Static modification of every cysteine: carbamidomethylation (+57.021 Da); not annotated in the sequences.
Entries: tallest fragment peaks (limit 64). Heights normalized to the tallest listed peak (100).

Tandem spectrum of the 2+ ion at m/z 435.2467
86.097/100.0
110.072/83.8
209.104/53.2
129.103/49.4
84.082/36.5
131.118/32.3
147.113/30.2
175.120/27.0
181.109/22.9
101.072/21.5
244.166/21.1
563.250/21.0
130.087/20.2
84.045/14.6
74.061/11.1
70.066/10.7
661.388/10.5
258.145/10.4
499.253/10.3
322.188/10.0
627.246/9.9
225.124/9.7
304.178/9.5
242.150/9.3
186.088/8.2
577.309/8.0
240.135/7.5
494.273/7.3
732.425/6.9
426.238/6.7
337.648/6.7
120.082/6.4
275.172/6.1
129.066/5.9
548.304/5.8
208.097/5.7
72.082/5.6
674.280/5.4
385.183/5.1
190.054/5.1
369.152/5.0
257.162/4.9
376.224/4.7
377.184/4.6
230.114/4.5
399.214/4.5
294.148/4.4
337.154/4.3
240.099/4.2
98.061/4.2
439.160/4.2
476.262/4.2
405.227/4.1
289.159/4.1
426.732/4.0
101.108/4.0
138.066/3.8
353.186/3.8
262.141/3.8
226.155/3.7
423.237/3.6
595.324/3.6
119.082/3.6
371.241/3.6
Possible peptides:
1. HKDTIQK	85%
Modified residues: none
Calculated monoisotopic mass: 868.4767 Da
Error: +2.5 ppm
Share of listed intensity explained: 51%
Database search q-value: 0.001
Protein: Cilia- and flagella-associated protein 337 (CFAP337, Q8IV35)
Interpreted peaks:
147.113 y1
275.172 y2
732.425 y6
595.324 b5
129.103 y1-H2O
130.087 y1-NH3
257.162 y2-H2O
258.145 y2-NH3
577.309 b5-H2O
289.159 b5-H2O²⁺
353.186 a3
426.238 p-H2O²⁺
426.732 p-NH3²⁺
74.061 immonium T
84.045 immonium Q-NH3
84.082 immonium K-NH3
86.097 immonium L/I
101.072 immonium Q
101.108 immonium K
110.072 immonium H

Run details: Organism of origin: Homo sapiens. Sample conditions: time: 1 h; method: label-free. Protein digestion was performed with trypsin. The spectra were recorded with HCD fragmentation.